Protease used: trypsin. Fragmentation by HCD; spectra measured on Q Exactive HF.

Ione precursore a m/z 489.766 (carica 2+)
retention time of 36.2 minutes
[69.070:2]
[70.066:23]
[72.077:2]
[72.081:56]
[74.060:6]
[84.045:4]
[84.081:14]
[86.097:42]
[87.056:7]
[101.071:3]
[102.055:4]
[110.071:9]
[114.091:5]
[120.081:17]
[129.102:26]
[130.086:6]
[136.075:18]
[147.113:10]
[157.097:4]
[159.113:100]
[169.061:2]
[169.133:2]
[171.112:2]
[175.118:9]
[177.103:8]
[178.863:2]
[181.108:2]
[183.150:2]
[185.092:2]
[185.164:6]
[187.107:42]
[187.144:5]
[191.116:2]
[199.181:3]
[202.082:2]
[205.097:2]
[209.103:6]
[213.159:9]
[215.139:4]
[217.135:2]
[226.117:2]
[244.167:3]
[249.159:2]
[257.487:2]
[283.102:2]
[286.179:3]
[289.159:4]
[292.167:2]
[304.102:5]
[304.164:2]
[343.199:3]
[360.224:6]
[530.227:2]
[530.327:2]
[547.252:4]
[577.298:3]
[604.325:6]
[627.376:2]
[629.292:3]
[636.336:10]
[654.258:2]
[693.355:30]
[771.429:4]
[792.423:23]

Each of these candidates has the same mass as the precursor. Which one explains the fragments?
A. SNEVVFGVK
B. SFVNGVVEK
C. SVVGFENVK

C, SVVGFENVK. b and y ion matches: 2 for A, 1 for B and 8 for C.

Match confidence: very high
Assignments: 159.113 is a2 | 72.081 is V immonium | 187.107 is b2 | 693.355 is y6 | 129.102 is y1-18 | 792.423 is y7 | 120.081 is F immonium | 84.081 is K-17 immonium | 636.336 is y5 | 147.113 is y1 | 177.103 is int GF-28 | 87.056 is N immonium | 360.224 is y3 | 130.086 is y1-17 | 102.055 is E immonium | 84.045 is E-18 immonium | 157.097 is int VG | 343.199 is b4 | 286.179 is b3 | 205.097 is int GF | 304.164 is int VGF